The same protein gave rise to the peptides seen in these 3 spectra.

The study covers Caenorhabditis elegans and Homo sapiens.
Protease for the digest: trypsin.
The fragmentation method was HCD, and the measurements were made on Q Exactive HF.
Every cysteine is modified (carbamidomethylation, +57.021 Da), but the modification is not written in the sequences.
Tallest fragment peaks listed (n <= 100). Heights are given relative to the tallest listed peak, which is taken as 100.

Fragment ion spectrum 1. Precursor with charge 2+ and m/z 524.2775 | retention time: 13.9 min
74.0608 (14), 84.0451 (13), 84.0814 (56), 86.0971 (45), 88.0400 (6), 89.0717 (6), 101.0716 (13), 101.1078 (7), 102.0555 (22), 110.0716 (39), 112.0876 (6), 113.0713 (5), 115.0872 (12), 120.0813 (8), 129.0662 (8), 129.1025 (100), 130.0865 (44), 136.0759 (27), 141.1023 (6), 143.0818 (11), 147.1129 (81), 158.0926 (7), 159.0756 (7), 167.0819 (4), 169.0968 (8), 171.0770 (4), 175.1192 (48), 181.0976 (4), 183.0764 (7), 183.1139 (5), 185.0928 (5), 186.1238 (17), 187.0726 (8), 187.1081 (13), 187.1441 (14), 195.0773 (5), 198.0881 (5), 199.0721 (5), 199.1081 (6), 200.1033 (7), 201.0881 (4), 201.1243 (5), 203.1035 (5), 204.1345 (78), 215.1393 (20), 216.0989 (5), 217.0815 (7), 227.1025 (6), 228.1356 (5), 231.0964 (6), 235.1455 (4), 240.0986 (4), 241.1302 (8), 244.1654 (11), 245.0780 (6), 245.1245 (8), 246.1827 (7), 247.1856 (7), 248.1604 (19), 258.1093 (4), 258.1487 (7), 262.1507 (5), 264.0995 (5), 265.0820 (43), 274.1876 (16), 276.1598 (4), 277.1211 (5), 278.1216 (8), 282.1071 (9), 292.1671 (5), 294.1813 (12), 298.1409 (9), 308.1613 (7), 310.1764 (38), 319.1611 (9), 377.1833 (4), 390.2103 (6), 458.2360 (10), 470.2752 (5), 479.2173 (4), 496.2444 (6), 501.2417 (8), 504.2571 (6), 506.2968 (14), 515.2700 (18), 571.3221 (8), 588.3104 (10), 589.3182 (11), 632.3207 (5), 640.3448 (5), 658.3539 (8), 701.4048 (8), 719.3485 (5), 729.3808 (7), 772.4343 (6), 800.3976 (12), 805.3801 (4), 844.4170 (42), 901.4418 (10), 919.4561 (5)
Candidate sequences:
1. TRAELSADGK	high
Peak labels:
m/z 74.0608: a1
m/z 84.0451: imm(E-H2O)
m/z 84.0814: imm(K-NH3)
m/z 86.0971: imm(L/I)
m/z 88.0400: imm(D)
m/z 101.1078: imm(K)
m/z 102.0555: imm(E)
m/z 112.0876: imm(R-NH3)
m/z 129.1025: y1-H2O
m/z 130.0865: y1-NH3
m/z 147.1129: y1
m/z 186.1238: y2-H2O
m/z 187.1081: y2-NH3
m/z 204.1345: y2
m/z 241.1302: b2-NH3
m/z 319.1611: y3
m/z 458.2360: b4
m/z 470.2752: int RAEL
m/z 515.2700: prec-H2O++
m/z 571.3221: b5
m/z 640.3448: b6-H2O
m/z 658.3539: b6
m/z 729.3808: b7
m/z 844.4170: b8
m/z 901.4418: b9

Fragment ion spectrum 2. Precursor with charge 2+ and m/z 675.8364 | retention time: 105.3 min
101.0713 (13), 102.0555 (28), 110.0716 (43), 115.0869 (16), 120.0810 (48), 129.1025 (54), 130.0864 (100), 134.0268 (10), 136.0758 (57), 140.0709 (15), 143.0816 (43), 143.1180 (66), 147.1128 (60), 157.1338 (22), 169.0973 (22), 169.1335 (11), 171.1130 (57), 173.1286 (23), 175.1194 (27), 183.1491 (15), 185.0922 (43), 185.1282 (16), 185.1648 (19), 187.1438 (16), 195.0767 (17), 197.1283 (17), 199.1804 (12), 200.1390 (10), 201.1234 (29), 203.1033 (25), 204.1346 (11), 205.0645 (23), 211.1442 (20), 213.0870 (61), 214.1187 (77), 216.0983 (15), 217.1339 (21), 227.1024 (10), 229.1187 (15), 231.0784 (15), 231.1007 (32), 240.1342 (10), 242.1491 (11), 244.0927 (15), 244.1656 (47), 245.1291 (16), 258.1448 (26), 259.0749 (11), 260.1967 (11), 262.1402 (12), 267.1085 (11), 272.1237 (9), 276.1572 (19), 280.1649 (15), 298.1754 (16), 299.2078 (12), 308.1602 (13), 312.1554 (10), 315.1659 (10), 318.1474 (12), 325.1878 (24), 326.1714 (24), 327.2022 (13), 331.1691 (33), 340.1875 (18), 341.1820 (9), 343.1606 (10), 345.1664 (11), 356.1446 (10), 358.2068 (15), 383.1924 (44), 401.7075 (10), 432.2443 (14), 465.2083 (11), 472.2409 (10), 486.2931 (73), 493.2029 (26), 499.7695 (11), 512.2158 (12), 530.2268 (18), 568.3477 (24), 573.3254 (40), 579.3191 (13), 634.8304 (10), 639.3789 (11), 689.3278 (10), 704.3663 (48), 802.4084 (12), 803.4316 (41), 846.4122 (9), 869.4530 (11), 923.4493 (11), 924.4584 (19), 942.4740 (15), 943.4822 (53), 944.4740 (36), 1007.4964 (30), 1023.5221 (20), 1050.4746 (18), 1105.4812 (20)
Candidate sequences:
1. ETLGM[Oxidation]VMSPLEK	high
Peak labels:
m/z 102.0555: a1
m/z 129.1025: y1-H2O
m/z 130.0864: y1-NH3
m/z 147.1128: y1
m/z 203.1033: a2
m/z 213.0870: b2-H2O
m/z 231.1007: b2
m/z 258.1448: y2-H2O
m/z 276.1572: y2
m/z 280.1649: int SPL-H2O
m/z 298.1754: int SPL
m/z 318.1474: int LGM[Oxidation]
m/z 326.1714: b3-H2O
m/z 340.1875: int PLE
m/z 383.1924: b4-H2O
m/z 486.2931: y4
m/z 530.2268: b5-H2O
m/z 573.3254: y5
m/z 704.3663: y6
m/z 803.4316: y7
m/z 1007.4964: y9
Looks chimeric with: AAALVNTEFGLDK (2+), giving b2 143.0816, b3 214.1187, y2 262.1402, b4 327.2022, y4 432.2443, y5 579.3191, y8 923.4493

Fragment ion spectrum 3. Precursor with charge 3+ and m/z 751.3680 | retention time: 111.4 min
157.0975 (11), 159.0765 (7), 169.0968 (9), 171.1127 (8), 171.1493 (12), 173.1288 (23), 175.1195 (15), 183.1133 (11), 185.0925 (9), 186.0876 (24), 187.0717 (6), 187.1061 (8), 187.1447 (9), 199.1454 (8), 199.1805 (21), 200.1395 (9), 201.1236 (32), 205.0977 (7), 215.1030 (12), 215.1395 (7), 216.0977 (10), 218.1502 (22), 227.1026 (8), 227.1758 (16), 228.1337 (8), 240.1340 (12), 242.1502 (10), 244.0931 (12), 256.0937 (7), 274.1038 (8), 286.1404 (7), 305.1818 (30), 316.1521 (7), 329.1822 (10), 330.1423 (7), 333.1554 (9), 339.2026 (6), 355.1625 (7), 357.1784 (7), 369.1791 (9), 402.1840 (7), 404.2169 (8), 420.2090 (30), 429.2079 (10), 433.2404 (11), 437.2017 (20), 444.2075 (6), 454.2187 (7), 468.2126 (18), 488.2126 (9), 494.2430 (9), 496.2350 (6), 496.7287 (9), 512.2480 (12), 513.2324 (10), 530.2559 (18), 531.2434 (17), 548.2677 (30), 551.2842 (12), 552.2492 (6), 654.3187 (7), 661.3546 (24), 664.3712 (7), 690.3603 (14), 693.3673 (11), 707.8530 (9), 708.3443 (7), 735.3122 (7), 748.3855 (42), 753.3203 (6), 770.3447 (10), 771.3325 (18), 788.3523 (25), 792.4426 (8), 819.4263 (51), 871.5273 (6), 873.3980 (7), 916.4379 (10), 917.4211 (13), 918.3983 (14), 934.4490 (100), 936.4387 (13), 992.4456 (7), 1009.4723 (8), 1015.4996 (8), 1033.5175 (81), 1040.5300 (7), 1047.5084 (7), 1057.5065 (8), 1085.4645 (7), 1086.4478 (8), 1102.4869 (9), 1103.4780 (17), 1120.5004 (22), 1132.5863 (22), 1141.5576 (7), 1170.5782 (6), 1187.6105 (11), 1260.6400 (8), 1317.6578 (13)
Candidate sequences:
1. VTGGNTGSNFGQVVDASLQDSAK	high
Peak labels:
m/z 159.0765: int TG
m/z 171.1493: int VV-CO
m/z 173.1288: a2
m/z 183.1133: b2-H2O
m/z 186.0876: int GQ
m/z 187.0717: int DA
m/z 187.1061: int VD-CO
m/z 199.1454: int VV
m/z 200.1395: y2-H2O
m/z 201.1236: b2
m/z 205.0977: int FG
m/z 215.1030: int VD
m/z 216.0977: int NT
m/z 218.1502: y2
m/z 228.1337: int QV
m/z 240.1340: b3-H2O
m/z 242.1502: int LQ
m/z 244.0931: int QD
m/z 256.0937: int DAS-H2O
m/z 274.1038: int DAS
m/z 286.1404: int VDA
m/z 305.1818: y3
m/z 329.1822: int SLQ
m/z 330.1423: int TGGN
m/z 333.1554: int FGQ
m/z 357.1784: int LQD
m/z 420.2090: y4
m/z 429.2079: b5
m/z 444.2075: int SLQD
m/z 512.2480: b6-H2O
m/z 513.2324: b6-NH3
m/z 530.2559: b6
m/z 531.2434: y5-NH3
m/z 548.2677: y5
m/z 661.3546: y6
m/z 748.3855: y7
m/z 770.3447: b9-H2O
m/z 771.3325: b9-NH3
m/z 788.3523: b9
m/z 819.4263: y8
m/z 916.4379: y9-H2O
m/z 917.4211: b10-H2O
m/z 918.3983: b10-NH3
m/z 934.4490: y9
m/z 992.4456: b11
m/z 1015.4996: y10-H2O
m/z 1033.5175: y10
m/z 1102.4869: b12-H2O
m/z 1103.4780: b12-NH3
m/z 1120.5004: b12
m/z 1132.5863: y11
m/z 1260.6400: y12
m/z 1317.6578: y13

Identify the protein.
Very long-chain specific acyl-CoA dehydrogenase, mitochondrial (acdh-12, Q19057, Caenorhabditis elegans).

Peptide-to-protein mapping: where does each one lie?
ETLGMVMSPLEK (69-80), TRAELSADGK (199-208), VTGGNTGSNFGQVVDASLQDSAK (470-492).

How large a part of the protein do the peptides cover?
They cover 7% of the protein, 45 of its 613 residues.